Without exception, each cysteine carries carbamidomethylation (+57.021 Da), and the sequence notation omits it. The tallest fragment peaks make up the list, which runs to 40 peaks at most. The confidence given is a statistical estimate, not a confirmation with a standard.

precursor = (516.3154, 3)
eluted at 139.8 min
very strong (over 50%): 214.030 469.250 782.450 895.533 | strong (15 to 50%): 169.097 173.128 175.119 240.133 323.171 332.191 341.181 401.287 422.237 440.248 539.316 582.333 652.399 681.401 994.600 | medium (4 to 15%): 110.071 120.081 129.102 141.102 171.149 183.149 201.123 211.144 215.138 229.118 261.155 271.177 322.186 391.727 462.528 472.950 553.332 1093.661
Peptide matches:
  IPAATVVLTVLHAGGK - near certain, 99%
Modifications: none
Formula: C71H123N19O19
Calculated mass: 1545.9243 Da
Error: +0.1 ppm
Matched intensity: 72%
Protein match: DNA gyrase subunit B (gyrB, B9L737)
Peak labels: 110.071 (immonium H), 129.102 (y1-18), 141.102 (int(PA-28)), 169.097 (int(PA)), 173.128 (int(TV-28)), 183.149 (a2), 201.123 (int(TV)), 211.144 (b2), 215.138 (int(LT)), 240.133 (int(PAA)), 261.155 (y3), 322.186 (int(LHA)), 332.191 (y4), 341.181 (int(PAAT)), 391.727 (y8^2), 440.248 (int(PAATV)), 469.250 (y5), 539.316 (int(PAATVV)), 553.332 (b6), 582.333 (y6), 652.399 (b7), 681.401 (y7), 782.450 (y8), 895.533 (y9), 994.600 (y10), 1093.661 (y11)

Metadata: Taxonomy: Nautilia sp. PV-1. Cells lysed in Laemmli buffer with sonication and urea, SDS-PAGE gel bands trypsin-digested, peptides desalted on a precolumn and separated on a 75 µm nano column; label-free spectral counting on Q Exactive HF with nanoelectrospray. Sample conditions: strain: PV-1; material: cells; genome: NZ_CP026530. Proteins were digested with trypsin. Recorded on Q Exactive HF.